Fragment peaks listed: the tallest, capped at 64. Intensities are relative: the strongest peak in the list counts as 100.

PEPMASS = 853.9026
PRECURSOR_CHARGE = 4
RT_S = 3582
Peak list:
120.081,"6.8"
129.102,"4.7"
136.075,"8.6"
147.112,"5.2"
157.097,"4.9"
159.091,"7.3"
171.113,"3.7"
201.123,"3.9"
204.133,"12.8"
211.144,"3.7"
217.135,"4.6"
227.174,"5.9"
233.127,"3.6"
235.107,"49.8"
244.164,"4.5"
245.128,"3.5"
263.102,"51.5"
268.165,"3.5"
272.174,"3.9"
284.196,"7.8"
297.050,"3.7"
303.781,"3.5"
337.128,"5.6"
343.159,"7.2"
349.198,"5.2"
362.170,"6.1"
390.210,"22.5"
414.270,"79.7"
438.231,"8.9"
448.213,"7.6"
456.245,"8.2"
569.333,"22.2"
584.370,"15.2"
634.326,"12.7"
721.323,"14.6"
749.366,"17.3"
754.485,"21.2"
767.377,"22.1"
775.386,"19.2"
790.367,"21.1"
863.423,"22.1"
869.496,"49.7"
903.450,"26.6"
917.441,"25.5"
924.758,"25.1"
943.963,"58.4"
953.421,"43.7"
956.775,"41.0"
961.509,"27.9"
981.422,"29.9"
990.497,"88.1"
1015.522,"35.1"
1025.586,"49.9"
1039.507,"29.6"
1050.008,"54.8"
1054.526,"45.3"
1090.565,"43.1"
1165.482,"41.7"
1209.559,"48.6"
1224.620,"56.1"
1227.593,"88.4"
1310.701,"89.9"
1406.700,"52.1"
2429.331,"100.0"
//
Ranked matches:
  DFVPSPTFNN[+0.9840]GHPDPNLTYAHELVDIMWGK: 0.70
  DFVPSPTFN[+0.9840]NGHPDPNLTYAHELVDIMWGK: 0.15
  DFVPSPTFNNGHPDPNLTYAHELVDIMWGK via the M+1 peak: 0.05
The extra dalton could be deamidation or an isotope peak.
Protein match: Phosphoglucomutase (A6XGS3) | Position in protein: 134-163
Fragment assignments (first sequence): 147.11 y1; 204.13 y2; 390.21 y3; 634.33 y5; 749.37 y6; 961.51 y8; 1090.57 y9; 1227.59 y10; 943.96 y16++; 1050.01 y18++; 263.10 b2; 362.17 b3; 129.10 y1-H2O; 235.11 a2; 120.08 imm F; 136.08 imm Y; 159.09 imm W

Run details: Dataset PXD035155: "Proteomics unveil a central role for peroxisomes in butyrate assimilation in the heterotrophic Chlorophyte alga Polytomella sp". The sample originates from Polytomella sp. SAG 198.80. Sample details: strain: SAG 198.80; material: cells; medium: HBP medium with butyrate (1 gC/L); time: exponential growth phase. Proteins were subjected to digestion with trypsin. Spectrometer: Q Exactive HF.